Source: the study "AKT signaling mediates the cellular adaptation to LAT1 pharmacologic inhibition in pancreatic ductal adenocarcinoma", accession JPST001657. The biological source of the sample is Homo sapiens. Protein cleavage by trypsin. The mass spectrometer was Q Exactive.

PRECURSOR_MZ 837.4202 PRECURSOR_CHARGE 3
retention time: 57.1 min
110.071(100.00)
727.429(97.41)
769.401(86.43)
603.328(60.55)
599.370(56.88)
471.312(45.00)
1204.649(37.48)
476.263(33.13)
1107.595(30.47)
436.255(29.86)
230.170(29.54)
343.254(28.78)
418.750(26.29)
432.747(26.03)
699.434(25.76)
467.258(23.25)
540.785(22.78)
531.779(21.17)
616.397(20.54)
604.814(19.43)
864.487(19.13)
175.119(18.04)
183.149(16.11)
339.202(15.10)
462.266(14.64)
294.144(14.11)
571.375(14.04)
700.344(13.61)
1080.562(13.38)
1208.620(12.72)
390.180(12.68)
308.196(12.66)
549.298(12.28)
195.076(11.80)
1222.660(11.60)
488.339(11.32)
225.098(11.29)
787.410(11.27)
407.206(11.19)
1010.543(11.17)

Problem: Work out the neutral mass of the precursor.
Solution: M = (m/z − 1.00728) × 3 = 2509.239 Da.

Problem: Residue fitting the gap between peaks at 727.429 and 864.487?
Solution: Taking the difference yields 137.058, in agreement with histidine (H), residue mass 137.059.

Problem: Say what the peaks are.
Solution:
m/z 175.119: y1
m/z 407.206: y3
m/z 603.328: y5
m/z 343.254: b1
m/z 471.312: b2
m/z 599.370: b3
m/z 727.429: b4
m/z 864.487: b5
m/z 432.747: b5++
m/z 476.263: b6++
m/z 1080.562: b7
m/z 540.785: b7++
m/z 1208.620: b8
m/z 604.814: b8++
m/z 390.180: y3-NH3
m/z 769.401: y7-H3PO4
m/z 1010.543: y9-H3PO4
m/z 1107.595: y10-H3PO4
m/z 1204.649: y11-H3PO4
m/z 467.258: b6-H2O++
m/z 531.779: b7-H2O++
m/z 571.375: a3
m/z 699.434: a4
m/z 225.098: internal HS
m/z 308.196: internal PPL
m/z 339.202: internal PLQ
m/z 436.255: internal QPPL
m/z 110.071: immonium H
m/z 230.170: whole tag

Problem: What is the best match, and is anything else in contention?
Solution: (tmt)-LQQQHSEQPPLQPS(ph)PVMTR - 99%

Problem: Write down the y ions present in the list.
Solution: y1, y3 and y5.

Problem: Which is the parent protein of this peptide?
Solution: Torsin-1A-interacting protein 1 (TOR1AIP1, Q5JTV8), residues 130 to 148.